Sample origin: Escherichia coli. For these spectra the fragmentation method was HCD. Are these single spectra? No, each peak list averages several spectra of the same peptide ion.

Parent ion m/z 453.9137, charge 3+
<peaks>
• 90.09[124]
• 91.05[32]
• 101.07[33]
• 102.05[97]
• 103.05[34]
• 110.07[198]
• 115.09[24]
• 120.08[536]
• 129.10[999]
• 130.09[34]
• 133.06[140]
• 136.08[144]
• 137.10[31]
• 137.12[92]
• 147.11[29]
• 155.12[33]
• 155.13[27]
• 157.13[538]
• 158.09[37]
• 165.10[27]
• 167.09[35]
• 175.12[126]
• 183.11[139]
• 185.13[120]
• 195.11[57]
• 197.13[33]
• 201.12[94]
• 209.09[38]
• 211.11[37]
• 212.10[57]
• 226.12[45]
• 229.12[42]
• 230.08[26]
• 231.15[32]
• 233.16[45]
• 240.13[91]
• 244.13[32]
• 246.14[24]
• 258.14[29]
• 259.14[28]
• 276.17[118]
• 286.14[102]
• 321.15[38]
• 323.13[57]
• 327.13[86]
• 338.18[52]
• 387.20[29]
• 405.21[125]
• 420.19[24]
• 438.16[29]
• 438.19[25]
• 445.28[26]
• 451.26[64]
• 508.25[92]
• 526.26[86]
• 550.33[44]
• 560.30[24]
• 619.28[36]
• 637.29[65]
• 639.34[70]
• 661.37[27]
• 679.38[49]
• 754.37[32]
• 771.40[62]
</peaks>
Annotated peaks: 133.06 is y1+ | 246.14 is y2+ | 445.28 is y4+ | 560.30 is y5+ | 771.40 is y7+ | 185.13 is b2+ | 229.12 is y2-NH3+ | 754.37 is y7-NH3+ | 157.13 is a2+ | 327.13 is internal-PND | 387.20 is internal-FKE-H2O | 405.21 is internal-FKE | 526.26 is internal-PNDKA | 639.34 is internal-PNDKAL | 102.05 is imm(E) | 120.08 is imm(F)
Sequences that fit:
  ALFKEPNDKALN | 99%
Mods: none
Elemental formula: C61H98N16O19
Monoisotopic mass: 1358.7194 Da
Share of listed intensity explained: 36%
Protein's organism: Escherichia coli
Order not shown by the fragments: A1-L2, F3-E5, P6-N7, K9-A10